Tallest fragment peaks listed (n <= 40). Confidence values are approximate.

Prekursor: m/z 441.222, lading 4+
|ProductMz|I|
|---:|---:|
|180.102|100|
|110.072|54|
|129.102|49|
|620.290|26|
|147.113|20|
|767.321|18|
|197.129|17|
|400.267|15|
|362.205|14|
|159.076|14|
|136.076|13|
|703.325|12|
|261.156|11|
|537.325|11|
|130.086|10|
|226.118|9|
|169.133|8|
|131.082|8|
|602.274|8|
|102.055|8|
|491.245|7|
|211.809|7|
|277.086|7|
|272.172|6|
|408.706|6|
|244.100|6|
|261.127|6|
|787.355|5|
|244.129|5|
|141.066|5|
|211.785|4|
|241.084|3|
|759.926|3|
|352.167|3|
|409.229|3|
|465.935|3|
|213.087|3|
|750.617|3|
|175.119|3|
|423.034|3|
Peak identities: 147.11 -> y1, 400.27 -> y3, 537.33 -> y4, 159.08 -> b2, 129.10 -> y1-H2O, 130.09 -> y1-NH3, 141.07 -> b2-H2O, 131.08 -> a2, 102.06 -> E immonium, 110.07 -> H immonium
Plausible peptides:
1. TGEISREDAEHHPRK (0.90)
Mods: none; Monoisotopic mass: 1760.8554 Da; Explained intensity: 38%; Bonds covered: 4 of 14; Protein's organism: Bacillus subtilis; Observed mass: 1760.859 Da; Residues the ladder does not order: T1-G2, E3-H11, P13-R14

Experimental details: Sample organism: Bacillus subtilis subsp. subtilis str. 168. Recorded for this sample: strain: 168. Digestion protease: trypsin. Tandem mass spectra were obtained on Q Exactive.